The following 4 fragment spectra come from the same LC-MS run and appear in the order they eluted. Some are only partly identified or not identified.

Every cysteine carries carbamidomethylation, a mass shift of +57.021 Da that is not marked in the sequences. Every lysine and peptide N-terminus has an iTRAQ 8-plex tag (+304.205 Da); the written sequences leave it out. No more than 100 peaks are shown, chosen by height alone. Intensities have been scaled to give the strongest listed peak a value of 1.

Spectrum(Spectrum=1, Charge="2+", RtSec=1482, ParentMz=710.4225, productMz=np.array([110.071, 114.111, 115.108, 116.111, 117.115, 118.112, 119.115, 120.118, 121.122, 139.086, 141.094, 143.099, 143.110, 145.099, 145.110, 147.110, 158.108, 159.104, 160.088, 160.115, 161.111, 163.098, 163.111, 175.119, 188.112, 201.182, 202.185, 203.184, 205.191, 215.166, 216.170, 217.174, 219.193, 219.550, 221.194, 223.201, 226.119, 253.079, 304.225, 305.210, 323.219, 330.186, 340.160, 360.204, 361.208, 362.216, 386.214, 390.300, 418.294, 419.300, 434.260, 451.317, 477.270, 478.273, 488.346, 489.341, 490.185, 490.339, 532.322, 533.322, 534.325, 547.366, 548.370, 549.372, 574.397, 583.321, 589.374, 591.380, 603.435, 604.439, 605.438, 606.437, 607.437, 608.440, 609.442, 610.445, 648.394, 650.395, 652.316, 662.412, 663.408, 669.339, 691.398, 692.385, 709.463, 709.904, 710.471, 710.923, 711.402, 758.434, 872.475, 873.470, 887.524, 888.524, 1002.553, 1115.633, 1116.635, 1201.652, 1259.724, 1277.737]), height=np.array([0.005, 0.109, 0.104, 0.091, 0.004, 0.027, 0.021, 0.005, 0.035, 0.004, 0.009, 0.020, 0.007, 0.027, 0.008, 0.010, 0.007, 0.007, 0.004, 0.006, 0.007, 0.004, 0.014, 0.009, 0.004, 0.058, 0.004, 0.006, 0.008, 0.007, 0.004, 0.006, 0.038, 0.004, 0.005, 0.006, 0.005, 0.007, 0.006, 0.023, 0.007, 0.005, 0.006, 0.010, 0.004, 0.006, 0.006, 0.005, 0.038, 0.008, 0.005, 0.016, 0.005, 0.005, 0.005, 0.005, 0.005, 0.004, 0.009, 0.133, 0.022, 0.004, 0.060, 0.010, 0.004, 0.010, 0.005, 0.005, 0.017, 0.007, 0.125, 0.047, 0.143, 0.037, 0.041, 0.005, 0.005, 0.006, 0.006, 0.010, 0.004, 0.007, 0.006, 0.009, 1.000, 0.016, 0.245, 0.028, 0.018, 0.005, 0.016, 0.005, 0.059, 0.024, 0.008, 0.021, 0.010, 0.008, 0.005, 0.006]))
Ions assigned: b2 = 533.32 | tag reporter = 114.11 | tag reporter = 115.11 | tag reporter = 116.11 | y2 = 548.37 | y5 = 887.52 | b1 = 418.29 | tag reporter = 121.12 | tag reporter = 118.11 | y5 13C = 888.52 | cleaved tag = 305.21 | b2 13C = 534.33 | tag reporter = 119.12 | y1 = 451.32 | b5 = 872.48 | y3 = 662.41 | y2 13C = 549.37 | b1 13C = 419.30 | y6 = 1002.55 | int. PQN = 340.16 | b4 = 758.43 | a1 = 390.30 | b5 13C = 873.47 | tag reporter = 120.12 | tag reporter = 117.12
Putative peptide: LDPQNPK
Conf.: 40%

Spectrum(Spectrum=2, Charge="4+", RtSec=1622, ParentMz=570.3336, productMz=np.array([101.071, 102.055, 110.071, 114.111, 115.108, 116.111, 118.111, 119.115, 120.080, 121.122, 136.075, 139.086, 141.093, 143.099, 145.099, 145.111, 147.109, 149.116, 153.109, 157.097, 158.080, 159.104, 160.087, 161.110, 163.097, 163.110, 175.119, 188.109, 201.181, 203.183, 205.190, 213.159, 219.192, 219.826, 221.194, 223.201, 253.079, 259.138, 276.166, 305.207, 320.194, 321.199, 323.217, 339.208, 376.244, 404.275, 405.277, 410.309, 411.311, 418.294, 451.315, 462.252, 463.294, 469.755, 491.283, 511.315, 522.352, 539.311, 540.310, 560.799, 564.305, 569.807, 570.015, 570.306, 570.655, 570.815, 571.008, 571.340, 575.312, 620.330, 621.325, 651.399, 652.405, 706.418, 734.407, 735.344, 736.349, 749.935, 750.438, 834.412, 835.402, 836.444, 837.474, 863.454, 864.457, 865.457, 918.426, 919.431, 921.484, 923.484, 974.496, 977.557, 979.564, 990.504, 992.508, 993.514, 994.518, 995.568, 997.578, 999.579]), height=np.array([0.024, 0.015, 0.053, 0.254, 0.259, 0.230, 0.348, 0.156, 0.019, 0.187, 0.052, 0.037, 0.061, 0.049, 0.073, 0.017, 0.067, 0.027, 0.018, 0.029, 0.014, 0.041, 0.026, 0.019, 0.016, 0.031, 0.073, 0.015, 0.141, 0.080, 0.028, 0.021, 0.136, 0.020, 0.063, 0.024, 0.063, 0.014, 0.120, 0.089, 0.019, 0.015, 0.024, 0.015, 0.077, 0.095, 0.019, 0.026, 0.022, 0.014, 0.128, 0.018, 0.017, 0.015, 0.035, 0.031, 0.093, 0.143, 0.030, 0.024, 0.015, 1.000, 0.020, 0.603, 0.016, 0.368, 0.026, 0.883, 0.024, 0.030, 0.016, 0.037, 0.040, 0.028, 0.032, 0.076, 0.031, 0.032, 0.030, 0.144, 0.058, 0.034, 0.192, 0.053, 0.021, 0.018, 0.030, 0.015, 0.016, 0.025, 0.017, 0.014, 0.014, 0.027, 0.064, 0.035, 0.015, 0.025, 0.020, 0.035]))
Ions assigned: tag reporter = 118.11 | tag reporter = 115.11 | tag reporter = 114.11 | tag reporter = 116.11 | tag reporter = 121.12 | tag reporter = 119.12 | b2 = 539.31 | y1 = 451.32 | y2 = 522.35 | b1 = 376.24 | Y immonium = 136.08 | y9^2 = 749.94 | a2 = 511.32 | b2 13C = 540.31 | y9^2 13C = 750.44 | y8^2 = 706.42 | Q immonium = 101.07 | E immonium = 102.06
Putative peptide: AYIQSGGKDEVAK
Conf.: 85%
Precursor mass error: -1.9 ppm | Share of listed intensity explained: 26% | Bonds covered: 6 of 12 | Source protein: alpha-1,2-Mannosidase (C7M84_002498, A0A423TQU1) | Position in protein: 223-235

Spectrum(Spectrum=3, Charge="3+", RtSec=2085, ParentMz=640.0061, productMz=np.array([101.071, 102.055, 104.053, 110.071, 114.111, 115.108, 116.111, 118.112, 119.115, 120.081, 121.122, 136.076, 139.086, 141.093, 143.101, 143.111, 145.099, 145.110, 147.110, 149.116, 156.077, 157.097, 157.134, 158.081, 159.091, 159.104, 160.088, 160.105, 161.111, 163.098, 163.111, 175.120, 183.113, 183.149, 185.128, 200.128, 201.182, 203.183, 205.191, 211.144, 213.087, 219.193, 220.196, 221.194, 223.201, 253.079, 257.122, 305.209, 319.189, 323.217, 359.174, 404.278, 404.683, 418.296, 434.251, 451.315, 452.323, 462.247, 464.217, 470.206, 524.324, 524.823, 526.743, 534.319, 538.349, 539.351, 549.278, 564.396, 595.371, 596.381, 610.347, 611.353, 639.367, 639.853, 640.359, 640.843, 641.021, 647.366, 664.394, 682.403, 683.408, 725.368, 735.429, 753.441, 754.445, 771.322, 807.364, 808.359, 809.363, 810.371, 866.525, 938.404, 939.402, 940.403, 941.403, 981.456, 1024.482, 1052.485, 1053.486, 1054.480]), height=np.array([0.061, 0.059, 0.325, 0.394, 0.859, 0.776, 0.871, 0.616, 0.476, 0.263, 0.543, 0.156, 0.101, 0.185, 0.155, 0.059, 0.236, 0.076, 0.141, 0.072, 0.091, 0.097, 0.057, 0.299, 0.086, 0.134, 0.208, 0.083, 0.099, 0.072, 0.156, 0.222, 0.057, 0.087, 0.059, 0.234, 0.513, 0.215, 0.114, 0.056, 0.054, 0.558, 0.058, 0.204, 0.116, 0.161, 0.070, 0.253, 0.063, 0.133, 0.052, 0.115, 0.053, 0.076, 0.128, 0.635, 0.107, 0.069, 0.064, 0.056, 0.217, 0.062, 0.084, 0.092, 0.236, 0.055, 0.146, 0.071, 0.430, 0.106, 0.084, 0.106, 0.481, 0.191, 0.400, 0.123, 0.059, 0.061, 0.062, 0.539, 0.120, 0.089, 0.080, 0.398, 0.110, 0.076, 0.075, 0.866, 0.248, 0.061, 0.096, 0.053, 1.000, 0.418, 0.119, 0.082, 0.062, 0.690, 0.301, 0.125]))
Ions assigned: b6 = 939.40 | tag reporter = 116.11 | b5 = 808.36 | tag reporter = 114.11 | tag reporter = 115.11 | b7 = 1052.49 | y1 = 451.32 | tag reporter = 118.11 | tag reporter = 121.12 | y4 = 682.40 | tag reporter = 119.12 | y3 = 595.37 | b6 13C = 940.40 | y5 = 753.44 | M immonium = 104.05 | b7 13C = 1053.49 | b5 13C = 809.36 | y2 = 538.35 | b2 = 549.28 | b1 = 434.25 | y4 13C = 683.41 | b6 13C2 = 941.40 | y5 13C = 754.45 | y1 13C = 452.32 | y6 = 866.53 | y5-H2O = 735.43 | y4-H2O = 664.39 | b5 13C2 = 810.37 | E immonium = 102.06 | y2 13C = 539.35
Putative peptide: EDSGDMLLASGSK
Conf.: 99%
Precursor mass error: -0.5 ppm | Share of listed intensity explained: 54% | Bonds covered: 10 of 12 | Source protein: Elongator complex protein 2 (C7M84_024504, A0A3R7MGZ8) | Position in protein: 219-231

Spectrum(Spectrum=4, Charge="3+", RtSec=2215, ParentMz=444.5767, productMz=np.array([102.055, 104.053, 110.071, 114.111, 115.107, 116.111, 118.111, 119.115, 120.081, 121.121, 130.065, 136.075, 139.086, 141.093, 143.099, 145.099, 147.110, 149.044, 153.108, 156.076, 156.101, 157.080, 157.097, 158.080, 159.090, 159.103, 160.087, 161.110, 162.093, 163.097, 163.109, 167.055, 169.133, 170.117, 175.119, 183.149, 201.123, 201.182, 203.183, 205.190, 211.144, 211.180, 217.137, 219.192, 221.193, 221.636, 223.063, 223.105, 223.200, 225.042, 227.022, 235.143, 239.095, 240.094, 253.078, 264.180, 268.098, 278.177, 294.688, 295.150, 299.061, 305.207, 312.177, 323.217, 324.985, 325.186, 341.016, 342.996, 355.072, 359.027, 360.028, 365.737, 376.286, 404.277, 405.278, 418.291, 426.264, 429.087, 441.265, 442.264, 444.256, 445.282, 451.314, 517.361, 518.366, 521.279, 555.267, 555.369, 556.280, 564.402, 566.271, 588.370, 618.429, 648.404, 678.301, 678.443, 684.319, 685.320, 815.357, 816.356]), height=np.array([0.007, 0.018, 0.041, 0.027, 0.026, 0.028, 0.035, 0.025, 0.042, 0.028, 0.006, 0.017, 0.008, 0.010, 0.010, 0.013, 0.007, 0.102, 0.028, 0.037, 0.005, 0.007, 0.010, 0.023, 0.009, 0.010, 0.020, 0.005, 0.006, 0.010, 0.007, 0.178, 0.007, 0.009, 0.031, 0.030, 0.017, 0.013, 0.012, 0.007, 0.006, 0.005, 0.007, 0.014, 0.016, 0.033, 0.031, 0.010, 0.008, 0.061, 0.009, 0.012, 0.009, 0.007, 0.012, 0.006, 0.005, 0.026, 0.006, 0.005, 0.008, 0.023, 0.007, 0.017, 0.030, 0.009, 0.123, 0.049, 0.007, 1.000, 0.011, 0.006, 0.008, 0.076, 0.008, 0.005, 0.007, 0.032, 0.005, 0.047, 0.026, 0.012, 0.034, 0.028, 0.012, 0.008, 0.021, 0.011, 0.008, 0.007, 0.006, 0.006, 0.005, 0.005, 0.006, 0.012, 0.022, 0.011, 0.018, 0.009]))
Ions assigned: b1 = 404.28 | H immonium = 110.07 | tag reporter = 118.11 | y1 = 175.12 | b2 = 517.36 | tag reporter = 116.11 | tag reporter = 121.12 | tag reporter = 114.11 | tag reporter = 115.11 | tag reporter = 119.12 | y5 = 684.32 | y4 = 555.27 | y6 = 815.36 | M immonium = 104.05 | b2 13C = 518.37 | y5 13C = 685.32 | y6 13C = 816.36 | W immonium = 159.09 | a1 = 376.29 | b1 13C = 405.28 | y2 = 312.18 | E immonium = 102.06 | b3 = 648.40 | y2-NH3 = 295.15
Putative peptide: VIMEGWHR
Conf.: 65%

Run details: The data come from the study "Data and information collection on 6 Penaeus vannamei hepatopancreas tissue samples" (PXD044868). Organism: Penaeus vannamei. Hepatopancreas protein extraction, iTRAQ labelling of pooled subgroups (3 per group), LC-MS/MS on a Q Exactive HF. The sample was digested using trypsin. Instrument for these spectra: Q Exactive HF.